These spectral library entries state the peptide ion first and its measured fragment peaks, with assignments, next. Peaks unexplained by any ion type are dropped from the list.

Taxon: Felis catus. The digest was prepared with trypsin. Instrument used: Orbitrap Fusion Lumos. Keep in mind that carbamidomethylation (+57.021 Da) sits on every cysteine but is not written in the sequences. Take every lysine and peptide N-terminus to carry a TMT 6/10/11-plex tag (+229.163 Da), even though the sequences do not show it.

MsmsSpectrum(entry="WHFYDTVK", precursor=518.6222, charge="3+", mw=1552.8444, peaks=[(110.071,12,"imm H"),(120.080,75,"imm F"),(136.075,47,"imm Y"),(159.091,10,"imm W"),(230.169,30,"tag ion"),(277.157,35,"b2(2+)"),(350.691,19,"b3(2+)"),(376.275,68,"y1"),(388.254,5,"a1"),(416.249,19,"b1"),(426.165,3,"FYD internal"),(432.221,3,"b4(2+)"),(475.343,30,"y2"),(489.736,39,"b5(2+)"),(512.616,3,"prec-H2O(3+)"),(525.312,17,"a2"),(531.255,8,"b6-H2O(2+)"),(540.261,3,"b6(2+)"),(553.307,100,"b2"),(558.381,3,"y3-H2O"),(576.390,35,"y3"),(672.380,5,"a3"),(673.405,5,"y4-H2O"),(691.417,46,"y4"),(700.375,20,"b3"),(836.470,5,"y5-H2O"),(854.479,27,"y5"),(978.462,6,"b5"),(1001.549,4,"y6")])
P(correct): 99%

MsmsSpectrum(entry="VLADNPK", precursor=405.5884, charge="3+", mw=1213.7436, peaks=[(187.071,2,"AD internal"),(230.077,3,"DN internal"),(230.170,49,"tag ion"),(237.167,51,"y2(2+)"),(300.155,1,"LAD internal"),(301.243,19,"a1"),(329.238,57,"b1"),(359.249,2,"y1-NH3"),(376.275,90,"y1"),(414.327,6,"a2"),(442.322,69,"b2"),(455.316,1,"y2-H2O"),(473.328,100,"y2"),(485.365,5,"a3"),(513.359,46,"b3"),(587.370,1,"y3"),(628.386,77,"b4"),(685.372,2,"y4-NH3"),(714.434,3,"a5"),(724.419,1,"b5-H2O"),(725.404,3,"b5-NH3"),(742.428,7,"b5")])
P(correct): 99%

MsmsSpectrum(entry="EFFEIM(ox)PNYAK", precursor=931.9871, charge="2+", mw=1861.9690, peaks=[(230.170,41,"tag ion"),(331.217,10,"a1"),(359.212,21,"b1"),(376.275,20,"y1"),(447.311,7,"y2"),(478.285,6,"a2"),(506.280,17,"b2"),(610.376,8,"y3"),(625.350,6,"a3"),(653.349,10,"b3"),(754.396,6,"a4"),(782.390,32,"b4"),(821.470,34,"y5"),(867.480,17,"a5"),(895.473,23,"b5"),(899.991,100,"prec-CH4SO(2+)"),(904.506,22,"y6-CH4SO"),(978.513,10,"b6-CH4SO")])
P(correct): 99%